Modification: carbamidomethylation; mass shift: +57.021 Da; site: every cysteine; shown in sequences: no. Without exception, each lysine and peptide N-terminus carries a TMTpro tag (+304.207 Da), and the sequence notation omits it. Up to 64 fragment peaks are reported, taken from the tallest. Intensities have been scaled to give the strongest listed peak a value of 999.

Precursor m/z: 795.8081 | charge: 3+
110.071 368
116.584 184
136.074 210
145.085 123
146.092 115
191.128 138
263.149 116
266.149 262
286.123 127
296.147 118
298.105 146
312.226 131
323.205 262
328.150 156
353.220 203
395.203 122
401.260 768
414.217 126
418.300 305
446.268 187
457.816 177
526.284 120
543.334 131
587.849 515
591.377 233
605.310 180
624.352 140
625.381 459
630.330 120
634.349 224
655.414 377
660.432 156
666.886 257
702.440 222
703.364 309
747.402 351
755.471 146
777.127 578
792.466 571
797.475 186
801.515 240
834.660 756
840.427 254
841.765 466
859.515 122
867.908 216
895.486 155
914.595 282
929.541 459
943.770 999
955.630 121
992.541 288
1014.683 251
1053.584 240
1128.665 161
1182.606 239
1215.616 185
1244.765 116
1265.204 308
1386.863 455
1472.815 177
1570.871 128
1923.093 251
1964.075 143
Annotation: 792.466 -> y(4), 929.541 -> y(5), 655.414 -> y(3), 110.071 -> Imm-H, 418.300 -> b(1), 914.595 -> b(6), 801.515 -> b(5), 702.440 -> b(4), 797.475 -> b(12)²⁺
Best match: LLGNVLVCVLAHHFGK
P(correct): 0.90
PTMs: only the fixed ones
Molecular formula: C98[13C]14H183N25[15N]4O25S
Calculated monoisotopic mass: 2384.4012 Da
Error: +0.5 ppm
Bond coverage: 7 of 15
From protein: Hemoglobin subunit beta (HBB, P68871)
Organism: Homo sapiens

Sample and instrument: The sample derives from Homo sapiens. Experimental condition: run type: fraction series; material: spinal cord tissue; extract: high-pH reversed-phase peptide fraction; fraction: 86. For digestion, trypsin was used. These are HCD spectra acquired on Orbitrap Astral.